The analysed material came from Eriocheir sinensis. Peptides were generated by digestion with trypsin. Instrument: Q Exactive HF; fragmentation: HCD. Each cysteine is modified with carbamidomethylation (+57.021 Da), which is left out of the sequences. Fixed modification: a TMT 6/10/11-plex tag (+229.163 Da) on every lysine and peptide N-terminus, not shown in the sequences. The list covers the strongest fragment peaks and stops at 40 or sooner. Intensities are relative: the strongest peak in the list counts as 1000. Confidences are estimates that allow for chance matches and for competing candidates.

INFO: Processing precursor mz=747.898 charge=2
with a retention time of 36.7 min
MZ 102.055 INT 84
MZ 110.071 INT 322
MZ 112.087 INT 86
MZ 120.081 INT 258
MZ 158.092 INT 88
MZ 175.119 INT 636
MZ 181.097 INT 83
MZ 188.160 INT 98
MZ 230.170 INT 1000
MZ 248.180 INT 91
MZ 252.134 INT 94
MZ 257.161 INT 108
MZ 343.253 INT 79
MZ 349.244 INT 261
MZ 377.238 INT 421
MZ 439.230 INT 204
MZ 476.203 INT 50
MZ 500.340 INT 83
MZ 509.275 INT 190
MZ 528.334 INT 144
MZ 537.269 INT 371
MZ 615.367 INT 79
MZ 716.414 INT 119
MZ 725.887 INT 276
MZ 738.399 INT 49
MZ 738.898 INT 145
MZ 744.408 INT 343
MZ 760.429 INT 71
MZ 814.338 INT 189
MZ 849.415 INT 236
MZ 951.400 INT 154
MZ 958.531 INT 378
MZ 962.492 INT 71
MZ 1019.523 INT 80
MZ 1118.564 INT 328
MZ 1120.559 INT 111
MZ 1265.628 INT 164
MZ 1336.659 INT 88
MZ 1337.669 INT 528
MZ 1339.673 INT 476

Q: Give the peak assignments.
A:
175.119 → y1
760.429 → y7
958.531 → y9
1118.564 → y10
377.238 → b1
537.269 → b2
849.415 → b5
962.492 → b6
1019.523 → b7
1120.559 → b8
158.092 → y1-NH3
257.161 → y2-NH3
349.244 → a1
509.275 → a2
738.898 → precursor-H2O^2+
112.087 → imm(R-NH3)
120.081 → imm(F)
230.170 → tag ion

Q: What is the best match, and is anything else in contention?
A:
* FCPTNLGTTVR (99%)

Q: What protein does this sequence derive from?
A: Arginine kinase (Q9NH48), residues 270 to 280.